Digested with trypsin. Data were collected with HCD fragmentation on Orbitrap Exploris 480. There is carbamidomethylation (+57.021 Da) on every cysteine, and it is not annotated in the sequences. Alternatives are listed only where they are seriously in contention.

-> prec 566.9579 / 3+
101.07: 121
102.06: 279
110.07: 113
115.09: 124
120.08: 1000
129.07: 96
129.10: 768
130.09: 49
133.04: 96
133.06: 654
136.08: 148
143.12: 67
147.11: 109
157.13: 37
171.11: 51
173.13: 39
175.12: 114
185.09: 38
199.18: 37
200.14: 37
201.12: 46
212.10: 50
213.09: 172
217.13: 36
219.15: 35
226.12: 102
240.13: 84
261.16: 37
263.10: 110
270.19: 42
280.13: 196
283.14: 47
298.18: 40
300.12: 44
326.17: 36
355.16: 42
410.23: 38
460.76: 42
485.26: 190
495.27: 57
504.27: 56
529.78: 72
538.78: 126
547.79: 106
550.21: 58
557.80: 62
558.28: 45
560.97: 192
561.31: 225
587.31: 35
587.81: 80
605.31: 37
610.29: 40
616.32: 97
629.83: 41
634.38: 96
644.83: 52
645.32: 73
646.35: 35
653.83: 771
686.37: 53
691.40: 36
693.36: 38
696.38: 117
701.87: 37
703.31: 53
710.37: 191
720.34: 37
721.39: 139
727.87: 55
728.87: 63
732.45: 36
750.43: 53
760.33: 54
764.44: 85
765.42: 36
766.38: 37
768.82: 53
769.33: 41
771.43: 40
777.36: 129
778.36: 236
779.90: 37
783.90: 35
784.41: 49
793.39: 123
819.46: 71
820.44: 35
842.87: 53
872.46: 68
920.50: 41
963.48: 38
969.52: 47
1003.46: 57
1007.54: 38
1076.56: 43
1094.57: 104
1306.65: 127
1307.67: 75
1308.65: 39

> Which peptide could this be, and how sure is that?
LRHNIGQTSSPDIFN
Estimated probability: 99%
Close rivals: none

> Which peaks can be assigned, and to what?
101.07	Imm-Q
110.07	Imm-H
120.08	Imm-F
133.06	y1
143.12	IG-28 internal
171.11	IG internal
185.09	SP internal
213.09	PD internal
261.16	IF internal
263.10	y2-17
270.19	b2
280.13	y2
300.12	SPD internal
326.17	PDI internal
410.23	b7(2+)
460.76	b8(2+)
495.27	b9-18(2+)
504.27	b9(2+)
538.78	b10-18(2+)
547.79	b10(2+)
587.31	b11-18(2+)
587.81	b11-17(2+)
634.38	b5
644.83	b12-18(2+)
645.32	b12-17(2+)
653.83	b12(2+)
691.40	b6
701.87	b13-17(2+)
710.37	b13(2+)
783.90	b14(2+)
784.41	b14(2+) isotope
793.39	y14(2+)
819.46	b7
920.50	b8
1007.54	b9
1076.56	b10-18
1094.57	b10
1306.65	b12

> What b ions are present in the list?
b2, b5, b6, b7, b8, b9, b10, b12, b13 and b14.

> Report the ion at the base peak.
The ion Imm-F gives the peak at m/z 120.08; it corresponds to the immonium ion of phenylalanine.

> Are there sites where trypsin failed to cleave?
1, after R2.

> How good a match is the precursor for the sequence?
Calculated m/z 566.9568 implies an error of +2.0 ppm.